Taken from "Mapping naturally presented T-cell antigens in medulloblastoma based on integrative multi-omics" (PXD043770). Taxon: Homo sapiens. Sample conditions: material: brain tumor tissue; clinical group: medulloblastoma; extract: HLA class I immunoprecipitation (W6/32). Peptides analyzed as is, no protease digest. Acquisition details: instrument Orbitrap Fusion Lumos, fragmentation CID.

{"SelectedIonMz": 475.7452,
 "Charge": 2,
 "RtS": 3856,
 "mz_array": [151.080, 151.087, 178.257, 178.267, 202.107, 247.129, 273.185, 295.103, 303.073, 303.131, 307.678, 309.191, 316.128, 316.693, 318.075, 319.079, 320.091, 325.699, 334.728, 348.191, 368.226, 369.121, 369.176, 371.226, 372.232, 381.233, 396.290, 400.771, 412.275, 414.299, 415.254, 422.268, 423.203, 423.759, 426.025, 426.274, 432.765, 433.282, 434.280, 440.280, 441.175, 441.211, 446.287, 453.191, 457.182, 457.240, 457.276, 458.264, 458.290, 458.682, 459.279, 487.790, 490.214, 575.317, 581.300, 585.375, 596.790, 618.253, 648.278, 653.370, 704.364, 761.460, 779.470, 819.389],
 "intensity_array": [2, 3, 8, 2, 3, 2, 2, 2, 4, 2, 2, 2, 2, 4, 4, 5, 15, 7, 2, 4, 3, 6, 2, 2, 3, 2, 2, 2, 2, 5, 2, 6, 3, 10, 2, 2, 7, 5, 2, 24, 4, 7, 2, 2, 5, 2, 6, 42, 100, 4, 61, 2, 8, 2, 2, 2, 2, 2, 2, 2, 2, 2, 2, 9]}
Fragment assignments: y2 +DL 247.129, y4 +NE 490.214, b3 +YIA 348.191, b5 +LN 575.317, b6 +E 704.364, b7 +D 819.389
Matches: {"YIALNEDL": "65%", "ISFLNEEV": "15%", "YLALNEDL": "10%"}